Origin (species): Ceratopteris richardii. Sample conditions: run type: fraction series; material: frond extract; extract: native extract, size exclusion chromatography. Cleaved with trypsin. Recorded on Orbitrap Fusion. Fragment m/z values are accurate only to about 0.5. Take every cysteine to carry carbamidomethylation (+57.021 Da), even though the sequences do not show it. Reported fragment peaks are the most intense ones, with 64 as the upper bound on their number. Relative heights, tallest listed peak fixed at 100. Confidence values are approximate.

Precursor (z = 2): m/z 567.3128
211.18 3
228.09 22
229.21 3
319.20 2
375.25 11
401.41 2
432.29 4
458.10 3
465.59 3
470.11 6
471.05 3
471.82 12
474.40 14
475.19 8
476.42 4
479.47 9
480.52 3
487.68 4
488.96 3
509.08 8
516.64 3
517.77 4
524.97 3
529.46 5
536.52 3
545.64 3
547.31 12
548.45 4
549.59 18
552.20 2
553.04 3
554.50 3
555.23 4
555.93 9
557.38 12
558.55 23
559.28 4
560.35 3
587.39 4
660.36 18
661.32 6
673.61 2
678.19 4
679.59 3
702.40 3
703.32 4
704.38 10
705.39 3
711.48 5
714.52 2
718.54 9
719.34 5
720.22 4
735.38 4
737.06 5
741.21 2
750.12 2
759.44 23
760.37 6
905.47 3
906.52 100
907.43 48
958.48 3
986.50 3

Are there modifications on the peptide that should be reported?
Nope.

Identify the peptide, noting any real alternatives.
1. VQFVLDLDGK: firm, 99%

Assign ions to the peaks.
[(319.20, "y3"), (432.29, "y4"), (547.31, "y5"), (660.36, "y6"), (759.44, "y7"), (906.52, "y8"), (517.77, "y9(2+)"), (228.09, "b2"), (375.25, "b3"), (474.40, "b4"), (587.39, "b5"), (702.40, "b6"), (211.18, "b2-NH3"), (558.55, "prec-H2O(2+)"), (548.45, "y5 isotope"), (661.32, "y6 isotope"), (760.37, "y7 isotope"), (907.43, "y8 isotope")]